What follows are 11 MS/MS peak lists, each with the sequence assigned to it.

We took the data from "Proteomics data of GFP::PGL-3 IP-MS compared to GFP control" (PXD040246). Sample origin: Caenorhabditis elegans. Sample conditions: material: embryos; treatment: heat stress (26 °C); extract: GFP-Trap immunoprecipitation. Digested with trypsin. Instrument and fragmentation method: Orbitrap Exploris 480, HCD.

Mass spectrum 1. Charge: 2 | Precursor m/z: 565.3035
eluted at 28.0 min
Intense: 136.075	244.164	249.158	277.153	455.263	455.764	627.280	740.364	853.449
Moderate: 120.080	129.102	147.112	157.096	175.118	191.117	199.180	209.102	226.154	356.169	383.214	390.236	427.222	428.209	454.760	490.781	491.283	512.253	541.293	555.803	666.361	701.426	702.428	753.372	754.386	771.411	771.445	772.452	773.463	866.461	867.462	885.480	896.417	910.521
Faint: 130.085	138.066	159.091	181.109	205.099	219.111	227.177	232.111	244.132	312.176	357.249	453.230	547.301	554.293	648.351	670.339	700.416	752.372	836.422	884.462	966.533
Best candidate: YIIIDEAHR [99%]
Modified residues: none; Error: -0.3 ppm; Protein match: Chromatin-remodeling complex ATPase chain isw-1 (isw-1, P41877)
Peak identities: {"136.075": "imm Y", "175.118": "y1", "181.109": "int. AH-CO", "209.102": "int. AH", "249.158": "a2", "277.153": "b2", "312.176": "y2", "383.214": "y3", "390.236": "b3", "512.253": "y4", "627.280": "y5", "740.364": "y6", "836.422": "y7-NH3", "853.449": "y7", "966.533": "y8"}

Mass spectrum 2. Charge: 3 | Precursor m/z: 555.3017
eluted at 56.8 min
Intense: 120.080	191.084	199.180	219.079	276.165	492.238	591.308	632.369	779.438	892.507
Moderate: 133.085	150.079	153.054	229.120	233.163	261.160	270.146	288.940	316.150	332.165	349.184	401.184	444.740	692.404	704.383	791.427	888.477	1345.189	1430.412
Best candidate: LISDLFSPSIVTDTR [90%]
Modified residues: none; Error: +0.3 ppm; Protein match: HMG box domain-containing protein (swsn-3, Q9BL39)
Peak identities: {"120.080": "imm F", "199.180": "a2", "233.163": "int. LF-CO", "261.160": "int. LF", "276.165": "y2", "316.150": "int. ISD", "444.740": "y8 2+", "492.238": "y4", "591.308": "y5", "704.383": "y6", "791.427": "y7", "888.477": "y8"}

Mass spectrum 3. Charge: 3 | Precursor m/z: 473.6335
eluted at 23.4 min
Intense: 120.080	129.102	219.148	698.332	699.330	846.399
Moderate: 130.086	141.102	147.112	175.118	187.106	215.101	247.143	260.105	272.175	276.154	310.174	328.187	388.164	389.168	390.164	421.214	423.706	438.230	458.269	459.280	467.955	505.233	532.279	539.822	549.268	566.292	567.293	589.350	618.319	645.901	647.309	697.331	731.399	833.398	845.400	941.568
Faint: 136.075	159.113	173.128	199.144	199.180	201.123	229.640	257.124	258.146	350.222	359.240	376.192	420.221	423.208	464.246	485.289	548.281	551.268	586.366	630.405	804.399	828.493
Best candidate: KLVHLEIKPSVR [90%]
Modified residues: none; Error: +1.2 ppm; Protein match: Dual specificity mitogen-activated protein kinase kinase mek-2 (mek-2, Q10664)
Peak identities: {"175.118": "y1", "229.640": "y4 2+", "458.269": "y4", "467.955": "parent-NH3 3+", "539.822": "y9 2+", "586.366": "y5", "589.350": "y10 2+", "645.901": "y11 2+", "828.493": "y7", "941.568": "y8"}

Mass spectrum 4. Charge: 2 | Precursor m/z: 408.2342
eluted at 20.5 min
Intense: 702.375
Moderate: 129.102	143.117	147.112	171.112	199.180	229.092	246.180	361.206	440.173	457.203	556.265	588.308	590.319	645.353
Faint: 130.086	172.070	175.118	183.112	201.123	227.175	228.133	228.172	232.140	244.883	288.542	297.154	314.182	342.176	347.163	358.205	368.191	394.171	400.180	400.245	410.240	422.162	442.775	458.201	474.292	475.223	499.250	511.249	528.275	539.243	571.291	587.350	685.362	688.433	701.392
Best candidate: LGGNLDVK [99%]
Modified residues: none; Error: -1.2 ppm; Protein match: Probable voltage-dependent anion-selective channel (vdac-1, Q21752)
Peak identities: {"129.102": "y1-H2O", "130.086": "y1-NH3", "143.117": "a2", "147.112": "y1", "171.112": "b2", "172.070": "int. GN", "228.133": "b3", "228.172": "y2-H2O", "229.092": "int. GGN", "246.180": "y2", "314.182": "a4", "342.176": "b4", "361.206": "y3", "400.180": "int. GNLD", "474.292": "y4", "645.353": "y6", "702.375": "y7"}

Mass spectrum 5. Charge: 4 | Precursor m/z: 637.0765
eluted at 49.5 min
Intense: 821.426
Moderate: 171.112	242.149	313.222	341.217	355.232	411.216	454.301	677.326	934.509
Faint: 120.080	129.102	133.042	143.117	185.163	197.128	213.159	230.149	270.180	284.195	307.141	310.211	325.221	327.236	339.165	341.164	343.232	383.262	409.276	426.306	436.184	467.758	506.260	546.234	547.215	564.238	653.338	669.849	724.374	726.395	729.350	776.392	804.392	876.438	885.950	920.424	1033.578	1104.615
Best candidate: TKLPYEQLDHIIC[+57.0215]GTVIQEC[+57.0215]K [90%]
Modified residues: carbamidomethylation on C13 and carbamidomethylation on C20; Error: +2.1 ppm; Protein match: Probable 3-ketoacyl-CoA thiolase (hadb-1, P34255)
Peak identities: {"129.102": "y1-H2O", "133.042": "imm C(cam)", "230.149": "b2", "307.141": "y2", "325.221": "b3-H2O", "339.165": "y5 2+", "343.232": "b3", "436.184": "y3", "546.234": "y4-H2O", "547.215": "y4-NH3", "564.238": "y4", "669.849": "b11 2+", "677.326": "y5", "726.395": "b12 2+", "776.392": "y6", "876.438": "b15-H2O 2+"}

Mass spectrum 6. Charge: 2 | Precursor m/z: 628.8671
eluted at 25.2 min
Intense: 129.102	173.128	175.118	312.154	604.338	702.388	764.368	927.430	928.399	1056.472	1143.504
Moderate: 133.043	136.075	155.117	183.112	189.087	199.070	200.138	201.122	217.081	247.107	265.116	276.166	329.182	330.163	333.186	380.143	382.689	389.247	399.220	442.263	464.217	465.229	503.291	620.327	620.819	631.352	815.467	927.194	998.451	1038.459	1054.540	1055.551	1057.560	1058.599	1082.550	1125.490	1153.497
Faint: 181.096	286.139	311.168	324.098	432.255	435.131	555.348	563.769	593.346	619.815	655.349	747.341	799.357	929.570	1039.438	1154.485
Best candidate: AKELLAQAVGTR [99%]
Modified residues: none; Error: -4.1 ppm; Protein match: Eukaryotic translation initiation factor 3 subunit C (eif-3.C, O02328)
Peak identities: {"175.118": "y1", "183.112": "b2-NH3", "200.138": "b2", "276.166": "y2", "311.168": "b3-H2O", "312.154": "b3-NH3", "329.182": "b3", "333.186": "y3", "432.255": "y4", "442.263": "b4", "503.291": "y5", "555.348": "b5", "593.346": "y11 2+", "631.352": "y6", "702.388": "y7", "815.467": "y8"}

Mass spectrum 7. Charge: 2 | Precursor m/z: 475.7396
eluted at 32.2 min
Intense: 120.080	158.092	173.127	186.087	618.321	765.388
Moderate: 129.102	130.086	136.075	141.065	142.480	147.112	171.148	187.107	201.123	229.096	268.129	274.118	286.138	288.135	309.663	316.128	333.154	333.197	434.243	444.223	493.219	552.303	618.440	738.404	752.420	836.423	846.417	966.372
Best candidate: NAFPSTWK [99%]
Modified residues: none; Error: -1.2 ppm; Protein match: CED-5 (ced-5, G5EEN3)
Peak identities: {"120.080": "imm F", "129.102": "y1-H2O", "130.086": "y1-NH3", "147.112": "y1", "158.092": "a2", "186.087": "b2", "268.129": "int. PST-H2O", "286.138": "int. PST", "288.135": "int. TW", "309.663": "y5 2+", "316.128": "b3-NH3", "333.154": "b3", "434.243": "y3", "618.321": "y5", "765.388": "y6", "836.423": "y7"}

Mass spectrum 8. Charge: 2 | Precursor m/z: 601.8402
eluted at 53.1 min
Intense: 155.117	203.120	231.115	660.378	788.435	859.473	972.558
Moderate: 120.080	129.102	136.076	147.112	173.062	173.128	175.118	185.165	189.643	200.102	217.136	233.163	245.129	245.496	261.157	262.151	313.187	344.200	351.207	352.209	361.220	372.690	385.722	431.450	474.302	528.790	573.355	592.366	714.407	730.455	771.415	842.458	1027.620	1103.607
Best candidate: VMLAQWIVSR [99%]
Modified residues: none; Error: +1.4 ppm; Protein match: Nucleoporin Nup54 alpha-helical domain-containing protein (npp-1, Q9U3B9)
Peak identities: {"175.118": "y1", "200.102": "int. AQ", "203.120": "a2", "231.115": "b2", "245.129": "y2-NH3", "262.151": "y2", "313.187": "int. LAQ", "344.200": "b3", "361.220": "y3", "385.722": "y6-H2O 2+", "474.302": "y4", "660.378": "y5", "771.415": "y6-NH3", "788.435": "y6", "842.458": "b7", "859.473": "y7", "972.558": "y8", "1103.607": "y9"}

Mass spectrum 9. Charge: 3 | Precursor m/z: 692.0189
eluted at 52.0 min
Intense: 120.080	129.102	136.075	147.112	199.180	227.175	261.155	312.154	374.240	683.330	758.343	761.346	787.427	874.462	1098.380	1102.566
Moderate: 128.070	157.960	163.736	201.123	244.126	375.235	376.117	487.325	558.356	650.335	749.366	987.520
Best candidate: ILDEMSSPVDLSNDALLNK [99%]
Modified residues: none; Error: +2.4 ppm; Protein match: T-complex protein 1 subunit delta (cct-4, P47208)
Peak identities: {"129.102": "y1-H2O", "147.112": "y1", "199.180": "a2", "201.123": "int. LS", "227.175": "b2", "244.126": "y2-NH3", "261.155": "y2", "312.154": "int. PVD", "374.240": "y3", "376.117": "int. DEM", "487.325": "y4", "558.356": "y5", "758.343": "b7-H2O", "787.427": "y7", "874.462": "y8", "1102.566": "y10"}

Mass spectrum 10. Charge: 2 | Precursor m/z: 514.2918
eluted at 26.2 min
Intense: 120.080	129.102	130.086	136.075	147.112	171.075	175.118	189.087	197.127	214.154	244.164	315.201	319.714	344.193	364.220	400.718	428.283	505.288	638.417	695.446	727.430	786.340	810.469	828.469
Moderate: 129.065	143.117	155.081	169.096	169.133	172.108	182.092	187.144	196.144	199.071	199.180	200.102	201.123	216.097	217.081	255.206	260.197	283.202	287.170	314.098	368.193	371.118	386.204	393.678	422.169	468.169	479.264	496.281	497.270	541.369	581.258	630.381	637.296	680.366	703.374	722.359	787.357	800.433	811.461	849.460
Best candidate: QATPQEILK [99%]
Modified residues: none; Error: -1.9 ppm; Protein match: RRM domain-containing protein (rbm-25, H2L2D0)
Peak identities: {"129.102": "y1-H2O", "130.086": "y1-NH3", "147.112": "y1", "172.108": "a2", "182.092": "b2-H2O", "200.102": "b2", "260.197": "y2", "364.220": "y6 2+", "505.288": "parent-H2O 2+", "630.381": "y5", "637.296": "b6-H2O", "727.430": "y6", "810.469": "y7-H2O", "811.461": "y7-NH3", "828.469": "y7"}

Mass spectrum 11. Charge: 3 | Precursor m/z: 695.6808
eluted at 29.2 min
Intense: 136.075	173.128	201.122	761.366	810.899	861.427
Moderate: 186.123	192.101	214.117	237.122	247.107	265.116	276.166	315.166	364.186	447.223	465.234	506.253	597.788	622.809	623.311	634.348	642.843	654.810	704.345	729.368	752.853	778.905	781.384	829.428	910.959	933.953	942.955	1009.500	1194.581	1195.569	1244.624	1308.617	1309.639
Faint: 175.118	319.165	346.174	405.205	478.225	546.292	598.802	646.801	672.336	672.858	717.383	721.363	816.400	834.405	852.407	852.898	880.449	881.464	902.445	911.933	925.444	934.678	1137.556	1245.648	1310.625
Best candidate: SLYTVNVNGQEVM[+15.9949]KTETR [99%]
Modified residues: oxidation on M13; Error: -0.1 ppm
Peak identities: {"136.075": "imm Y", "173.128": "a2", "175.118": "y1", "186.123": "int. VN-CO", "201.122": "b2", "214.117": "int. VN", "237.122": "int. YT-CO", "247.107": "int. YT-H2O", "265.116": "int. YT", "276.166": "y2", "315.166": "int. TVN", "346.174": "b3-H2O", "364.186": "b3", "405.205": "y3", "447.223": "b4-H2O", "465.234": "b4", "478.225": "int. YTVN", "506.253": "y4", "546.292": "b5-H2O", "597.788": "y10 2+", "622.809": "y11-CH4SO 2+", "623.311": "y11-CH4SO 2+ M+1", "634.348": "y5", "654.810": "y11 2+", "704.345": "y12 2+", "717.383": "y6-CH4SO", "729.368": "y13-CH4SO 2+", "752.853": "y13-NH3 2+", "761.366": "y13 2+", "778.905": "y14-CH4SO 2+", "781.384": "y6", "810.899": "y14 2+", "829.428": "y15-CH4SO 2+", "852.407": "y15-H2O 2+", "861.427": "y15 2+", "880.449": "y7", "910.959": "y16-CH4SO 2+", "933.953": "y16-H2O 2+", "942.955": "y16 2+", "1009.500": "y8", "1137.556": "y9", "1194.581": "y10", "1244.624": "y11-CH4SO", "1308.617": "y11"}